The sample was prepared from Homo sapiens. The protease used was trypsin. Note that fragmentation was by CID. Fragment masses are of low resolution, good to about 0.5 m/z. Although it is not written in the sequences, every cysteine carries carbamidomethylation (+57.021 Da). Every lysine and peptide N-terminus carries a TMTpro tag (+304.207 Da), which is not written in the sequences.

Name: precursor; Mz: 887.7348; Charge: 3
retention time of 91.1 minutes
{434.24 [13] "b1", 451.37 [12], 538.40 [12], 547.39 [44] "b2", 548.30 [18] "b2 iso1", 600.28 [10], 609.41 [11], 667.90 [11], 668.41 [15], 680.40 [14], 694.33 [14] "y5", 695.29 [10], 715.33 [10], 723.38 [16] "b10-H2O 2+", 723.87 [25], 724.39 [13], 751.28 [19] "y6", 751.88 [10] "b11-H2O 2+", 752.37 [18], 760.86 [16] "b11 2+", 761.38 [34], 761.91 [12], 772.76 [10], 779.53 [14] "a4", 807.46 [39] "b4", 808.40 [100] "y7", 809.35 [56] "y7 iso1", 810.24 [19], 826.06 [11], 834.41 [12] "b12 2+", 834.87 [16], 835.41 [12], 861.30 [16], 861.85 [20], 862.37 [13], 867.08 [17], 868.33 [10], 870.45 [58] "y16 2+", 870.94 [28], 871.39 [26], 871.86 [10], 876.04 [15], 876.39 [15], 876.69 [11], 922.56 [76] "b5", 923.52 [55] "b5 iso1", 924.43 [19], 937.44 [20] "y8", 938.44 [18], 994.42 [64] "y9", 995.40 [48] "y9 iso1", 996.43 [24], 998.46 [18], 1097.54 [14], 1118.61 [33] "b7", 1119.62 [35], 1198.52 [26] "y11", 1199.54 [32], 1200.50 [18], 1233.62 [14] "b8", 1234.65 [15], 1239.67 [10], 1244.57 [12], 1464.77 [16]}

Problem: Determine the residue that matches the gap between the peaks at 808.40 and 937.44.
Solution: The two peaks differ by 129.04; this matches glutamate (E), residue mass 129.04.

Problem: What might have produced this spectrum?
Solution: ELPYDPVDTEGFGEGGDM[Oxidation]QER (99%)

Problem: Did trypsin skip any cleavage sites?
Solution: No, none.

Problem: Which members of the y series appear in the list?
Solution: y5, y6, y7, y8, y9, y11 and y16.

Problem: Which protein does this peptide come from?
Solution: Nitric oxide-associated protein 1 (NOA1, Q8NC60), residues 51 to 71.

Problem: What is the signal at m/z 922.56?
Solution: The peak at m/z 922.56 is the ion b5, which here means the first 5 residues (ELPYD), charge 1+.